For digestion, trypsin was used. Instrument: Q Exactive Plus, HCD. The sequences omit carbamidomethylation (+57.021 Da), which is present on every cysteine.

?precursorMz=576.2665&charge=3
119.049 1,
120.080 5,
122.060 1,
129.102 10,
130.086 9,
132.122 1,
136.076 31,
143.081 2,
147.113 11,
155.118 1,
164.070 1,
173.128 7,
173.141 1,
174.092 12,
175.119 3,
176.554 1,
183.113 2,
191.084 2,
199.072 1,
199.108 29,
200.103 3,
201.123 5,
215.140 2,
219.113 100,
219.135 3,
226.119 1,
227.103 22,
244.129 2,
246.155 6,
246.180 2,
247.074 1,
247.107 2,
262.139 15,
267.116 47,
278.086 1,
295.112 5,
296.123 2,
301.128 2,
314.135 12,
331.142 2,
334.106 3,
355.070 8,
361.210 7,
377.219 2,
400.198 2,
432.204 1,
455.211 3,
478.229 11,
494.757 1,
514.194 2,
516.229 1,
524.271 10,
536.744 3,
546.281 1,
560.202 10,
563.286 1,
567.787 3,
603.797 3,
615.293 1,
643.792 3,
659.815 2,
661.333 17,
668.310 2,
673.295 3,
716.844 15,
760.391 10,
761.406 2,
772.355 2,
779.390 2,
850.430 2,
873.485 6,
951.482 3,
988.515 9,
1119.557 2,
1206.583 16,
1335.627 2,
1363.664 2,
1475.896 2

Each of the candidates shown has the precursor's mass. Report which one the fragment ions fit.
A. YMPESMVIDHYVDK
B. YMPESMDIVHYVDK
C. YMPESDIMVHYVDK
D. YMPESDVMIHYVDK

B (YMPESMDIVHYVDK). Matched b and y ions: 14 for A, 16 for B, 13 for C and 12 for D.

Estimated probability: 99%
Interpreted peaks:
129.102	y1-H2O
130.086	y1-NH3
136.076	Imm-Y
147.113	y1
199.108	int. PE-CO
227.103	int. PE
244.129	y2-H2O
247.074	int. MD
262.139	y2
267.116	a2
295.112	b2
296.123	int. PES-H2O
301.128	int. HY
314.135	int. PES
334.106	int. SMD
361.210	y3
400.198	int. VHY
478.229	y12^3+
494.757	y8^2+
524.271	y4
560.202	int. PESMD
603.797	y10^2+
661.333	y5
668.310	y11^2+
716.844	y12^2+
760.391	y6
873.485	y7
988.515	y8
1119.557	y9
1206.583	y10
1335.627	y11